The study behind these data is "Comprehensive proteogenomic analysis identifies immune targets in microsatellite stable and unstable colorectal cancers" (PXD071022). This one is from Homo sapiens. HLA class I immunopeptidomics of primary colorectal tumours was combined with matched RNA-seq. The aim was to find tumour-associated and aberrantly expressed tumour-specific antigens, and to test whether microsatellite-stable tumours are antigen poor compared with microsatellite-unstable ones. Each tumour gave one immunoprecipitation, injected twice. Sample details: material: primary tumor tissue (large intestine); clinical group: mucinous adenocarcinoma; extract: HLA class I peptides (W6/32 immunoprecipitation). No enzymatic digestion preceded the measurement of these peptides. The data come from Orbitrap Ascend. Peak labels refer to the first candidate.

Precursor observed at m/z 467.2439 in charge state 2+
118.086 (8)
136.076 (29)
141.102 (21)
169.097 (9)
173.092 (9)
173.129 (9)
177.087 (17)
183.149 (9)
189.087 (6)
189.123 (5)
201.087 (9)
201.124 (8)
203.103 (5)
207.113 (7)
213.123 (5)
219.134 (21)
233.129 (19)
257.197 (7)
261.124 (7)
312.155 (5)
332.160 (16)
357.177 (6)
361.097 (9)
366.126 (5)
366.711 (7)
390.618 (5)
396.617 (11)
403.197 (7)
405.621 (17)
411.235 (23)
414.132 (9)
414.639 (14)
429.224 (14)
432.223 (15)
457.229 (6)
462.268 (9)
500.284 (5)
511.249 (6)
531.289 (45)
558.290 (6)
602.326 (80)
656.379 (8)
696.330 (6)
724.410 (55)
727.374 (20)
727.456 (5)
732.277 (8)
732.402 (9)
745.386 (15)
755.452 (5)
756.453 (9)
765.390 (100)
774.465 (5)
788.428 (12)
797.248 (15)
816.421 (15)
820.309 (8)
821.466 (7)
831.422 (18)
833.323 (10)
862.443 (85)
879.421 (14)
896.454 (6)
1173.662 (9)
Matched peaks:
ion	m/z
Imm-Y	136.076
a2	141.102
b2	169.097
y2-H2O	201.087
int(PY-CO)	233.129
int(PY)	261.124
b3	332.160
b4	403.197
y4	432.223
y5	531.289
y6	602.326
y7	765.390
y8	862.443
Candidates, best first: {"APYAVGREA": "very high, 99%"}
PTMs: none; Bond coverage: 5 of 8; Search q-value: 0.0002; From protein: Protein FAM156A/FAM156B (FAM156A, Q8NDB6); Protein positions: 103-111; Species: Homo sapiens